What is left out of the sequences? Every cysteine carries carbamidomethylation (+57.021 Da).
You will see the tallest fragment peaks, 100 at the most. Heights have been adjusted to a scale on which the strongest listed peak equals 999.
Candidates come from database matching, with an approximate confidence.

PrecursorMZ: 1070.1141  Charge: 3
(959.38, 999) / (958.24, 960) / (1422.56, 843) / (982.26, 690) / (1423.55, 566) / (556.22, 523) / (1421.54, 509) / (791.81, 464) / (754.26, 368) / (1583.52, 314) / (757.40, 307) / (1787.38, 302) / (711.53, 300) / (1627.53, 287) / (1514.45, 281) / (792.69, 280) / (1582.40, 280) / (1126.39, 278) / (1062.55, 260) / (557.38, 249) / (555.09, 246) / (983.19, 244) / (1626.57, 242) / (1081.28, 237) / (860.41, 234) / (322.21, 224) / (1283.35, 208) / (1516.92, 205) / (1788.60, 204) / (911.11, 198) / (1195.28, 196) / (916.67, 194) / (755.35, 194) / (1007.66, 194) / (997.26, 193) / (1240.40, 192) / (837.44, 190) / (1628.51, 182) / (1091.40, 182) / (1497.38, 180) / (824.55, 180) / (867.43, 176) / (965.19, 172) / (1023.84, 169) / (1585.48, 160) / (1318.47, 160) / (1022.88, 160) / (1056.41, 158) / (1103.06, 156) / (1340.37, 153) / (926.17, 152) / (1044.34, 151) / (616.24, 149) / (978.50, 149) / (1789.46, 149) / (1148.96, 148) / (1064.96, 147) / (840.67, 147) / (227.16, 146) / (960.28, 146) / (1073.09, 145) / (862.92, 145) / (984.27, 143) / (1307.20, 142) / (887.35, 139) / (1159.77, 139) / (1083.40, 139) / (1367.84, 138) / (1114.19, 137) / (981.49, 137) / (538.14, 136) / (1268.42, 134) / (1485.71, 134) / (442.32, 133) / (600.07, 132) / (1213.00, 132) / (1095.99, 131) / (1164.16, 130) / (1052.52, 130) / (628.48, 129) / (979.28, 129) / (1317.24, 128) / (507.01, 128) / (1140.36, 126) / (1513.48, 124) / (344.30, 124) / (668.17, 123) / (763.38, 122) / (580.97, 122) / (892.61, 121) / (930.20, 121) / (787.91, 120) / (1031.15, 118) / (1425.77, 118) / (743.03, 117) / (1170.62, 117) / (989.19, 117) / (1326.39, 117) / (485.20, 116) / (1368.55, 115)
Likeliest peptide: DDFDHDNVPDIDDICPEN[Deamidated]VDISETDFR
Chance of being right: 0.35
Alternatives: DDFDHDNVPDIDDICPENVDISETDFR selected as M+1, probability 0.30; DDFDHDN[Deamidated]VPDIDDICPENVDISETDFR, probability 0.15
Neutral mass: 3207.320 Da
Marked peaks, assuming the first: 322.21 (y2), 538.14 (y4), 754.26 (y6), 755.35 (y6 M+1), 757.40 (b13^2+), 791.81 (y13^2+), 867.43 (y7), 958.24 (b8), 982.26 (y8), 983.19 (y8 M+1), 1081.28 (y9), 1126.39 (y19^2+), 1283.35 (b11), 1422.56 (y12), 1423.55 (y12 M+1), 1513.48 (b13), 1626.57 (b14), 1627.53 (b14 M+1)

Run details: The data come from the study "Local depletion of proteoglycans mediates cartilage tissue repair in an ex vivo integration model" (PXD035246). Taxonomy: Sus scrofa domesticus. Proteolysis: trypsin. Precursors were fragmented using HCD; instrument: Orbitrap Fusion Lumos. The fragment scans are low resolution (about ±0.5 m/z).